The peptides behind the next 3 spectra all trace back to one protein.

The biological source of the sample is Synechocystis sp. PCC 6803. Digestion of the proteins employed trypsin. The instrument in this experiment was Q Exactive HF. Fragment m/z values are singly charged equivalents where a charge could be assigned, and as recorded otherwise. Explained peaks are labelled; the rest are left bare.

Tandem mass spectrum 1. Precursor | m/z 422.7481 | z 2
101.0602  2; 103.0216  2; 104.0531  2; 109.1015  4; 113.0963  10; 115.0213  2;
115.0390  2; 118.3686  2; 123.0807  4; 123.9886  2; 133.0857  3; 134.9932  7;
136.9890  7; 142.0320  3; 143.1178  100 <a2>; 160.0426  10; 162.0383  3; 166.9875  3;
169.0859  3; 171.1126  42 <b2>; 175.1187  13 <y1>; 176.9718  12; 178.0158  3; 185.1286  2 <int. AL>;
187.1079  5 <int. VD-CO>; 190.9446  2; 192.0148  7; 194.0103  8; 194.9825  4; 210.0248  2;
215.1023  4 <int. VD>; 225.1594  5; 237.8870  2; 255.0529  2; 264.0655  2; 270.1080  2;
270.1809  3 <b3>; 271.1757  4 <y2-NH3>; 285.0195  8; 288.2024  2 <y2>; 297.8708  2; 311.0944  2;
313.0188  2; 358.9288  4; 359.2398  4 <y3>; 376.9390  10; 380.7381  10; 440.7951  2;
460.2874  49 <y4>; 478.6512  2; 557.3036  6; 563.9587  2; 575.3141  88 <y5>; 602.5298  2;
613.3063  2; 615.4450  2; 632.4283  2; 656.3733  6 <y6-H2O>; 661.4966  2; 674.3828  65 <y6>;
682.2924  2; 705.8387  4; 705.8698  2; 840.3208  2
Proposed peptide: GLVDTALR
How sure: almost certain, 99%
Runners-up: -

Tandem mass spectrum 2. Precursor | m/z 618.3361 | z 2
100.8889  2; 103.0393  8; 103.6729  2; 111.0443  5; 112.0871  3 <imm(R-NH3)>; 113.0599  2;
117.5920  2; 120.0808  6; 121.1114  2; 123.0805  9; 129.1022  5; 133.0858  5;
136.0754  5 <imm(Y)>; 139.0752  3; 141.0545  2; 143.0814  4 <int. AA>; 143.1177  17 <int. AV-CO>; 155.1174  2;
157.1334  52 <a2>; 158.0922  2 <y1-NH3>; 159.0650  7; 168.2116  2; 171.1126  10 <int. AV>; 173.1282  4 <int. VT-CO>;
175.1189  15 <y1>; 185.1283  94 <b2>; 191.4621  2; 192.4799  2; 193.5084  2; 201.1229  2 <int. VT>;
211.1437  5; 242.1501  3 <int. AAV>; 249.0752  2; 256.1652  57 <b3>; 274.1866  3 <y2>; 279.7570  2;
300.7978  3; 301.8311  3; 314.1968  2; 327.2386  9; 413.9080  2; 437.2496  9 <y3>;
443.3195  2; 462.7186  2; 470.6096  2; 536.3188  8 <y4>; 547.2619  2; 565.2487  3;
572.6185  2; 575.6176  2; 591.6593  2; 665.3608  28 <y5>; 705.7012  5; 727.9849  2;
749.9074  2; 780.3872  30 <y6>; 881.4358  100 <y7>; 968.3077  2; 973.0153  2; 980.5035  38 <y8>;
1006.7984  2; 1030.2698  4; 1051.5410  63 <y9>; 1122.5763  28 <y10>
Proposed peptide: IAAVTDEVYVR
How sure: almost certain, 99%
Runners-up: -

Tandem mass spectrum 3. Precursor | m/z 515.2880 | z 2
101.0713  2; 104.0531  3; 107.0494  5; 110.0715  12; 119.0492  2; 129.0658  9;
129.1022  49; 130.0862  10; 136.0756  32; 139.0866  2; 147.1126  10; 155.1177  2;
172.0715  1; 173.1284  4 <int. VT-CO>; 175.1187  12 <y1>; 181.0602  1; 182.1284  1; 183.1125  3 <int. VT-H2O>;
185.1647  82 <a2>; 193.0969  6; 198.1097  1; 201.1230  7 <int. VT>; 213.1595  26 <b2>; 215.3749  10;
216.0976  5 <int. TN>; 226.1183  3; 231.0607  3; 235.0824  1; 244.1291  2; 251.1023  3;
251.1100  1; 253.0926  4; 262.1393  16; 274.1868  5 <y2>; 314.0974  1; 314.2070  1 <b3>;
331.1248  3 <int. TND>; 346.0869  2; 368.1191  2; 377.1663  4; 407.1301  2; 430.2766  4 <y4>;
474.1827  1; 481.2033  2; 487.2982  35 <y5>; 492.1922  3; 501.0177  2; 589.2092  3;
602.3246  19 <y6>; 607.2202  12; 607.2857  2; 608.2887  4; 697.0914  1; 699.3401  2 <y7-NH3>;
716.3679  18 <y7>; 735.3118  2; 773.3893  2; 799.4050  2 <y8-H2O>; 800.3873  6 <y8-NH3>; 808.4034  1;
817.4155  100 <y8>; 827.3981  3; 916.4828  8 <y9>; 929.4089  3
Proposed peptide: LVTNDGGVVR
How sure: almost certain, 99%
Runners-up: -

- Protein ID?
  DNA-directed RNA polymerase subunit beta' (rpoC2, P73334).

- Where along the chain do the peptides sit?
  GLVDTALR (182-189), IAAVTDEVYVR (271-281), LVTNDGGVVR (508-517).

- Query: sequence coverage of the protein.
  The covered part amounts to 29 of 1317 residues (2%).